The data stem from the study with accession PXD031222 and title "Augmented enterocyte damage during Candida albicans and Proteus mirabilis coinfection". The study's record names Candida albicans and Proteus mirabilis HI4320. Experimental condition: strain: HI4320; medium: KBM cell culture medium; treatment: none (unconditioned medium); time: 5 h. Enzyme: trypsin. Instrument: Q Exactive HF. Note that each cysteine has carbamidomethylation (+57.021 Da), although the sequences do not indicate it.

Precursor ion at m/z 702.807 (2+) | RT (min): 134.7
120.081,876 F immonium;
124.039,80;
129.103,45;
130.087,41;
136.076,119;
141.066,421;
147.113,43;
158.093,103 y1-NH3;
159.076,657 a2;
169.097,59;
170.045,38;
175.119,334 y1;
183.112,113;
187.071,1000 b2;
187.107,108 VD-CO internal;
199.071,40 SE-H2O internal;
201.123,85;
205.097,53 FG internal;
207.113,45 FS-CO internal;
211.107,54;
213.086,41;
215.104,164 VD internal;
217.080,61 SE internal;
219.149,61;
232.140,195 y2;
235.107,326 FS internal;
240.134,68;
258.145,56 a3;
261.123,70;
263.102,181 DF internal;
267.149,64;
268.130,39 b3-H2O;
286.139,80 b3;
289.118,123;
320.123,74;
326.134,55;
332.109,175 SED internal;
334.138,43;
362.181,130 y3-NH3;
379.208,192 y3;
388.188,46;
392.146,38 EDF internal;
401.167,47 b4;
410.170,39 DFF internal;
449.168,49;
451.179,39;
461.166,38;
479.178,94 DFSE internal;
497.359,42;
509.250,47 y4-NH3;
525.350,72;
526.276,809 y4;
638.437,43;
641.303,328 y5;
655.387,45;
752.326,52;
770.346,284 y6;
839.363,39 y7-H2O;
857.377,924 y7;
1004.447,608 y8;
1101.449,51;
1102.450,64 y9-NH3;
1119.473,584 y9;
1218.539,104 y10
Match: GEVDFSEDFFGR
Assignment confidence: 99%
Chemical formula: C63H85N15O22
Calculated mass: 1403.5994 Da
From protein: Asparagine--tRNA ligase (asnS, B4EVB9)
Organism: Proteus mirabilis
Neutral mass: 1403.599 Da
Residues the ladder does not order: G1-E2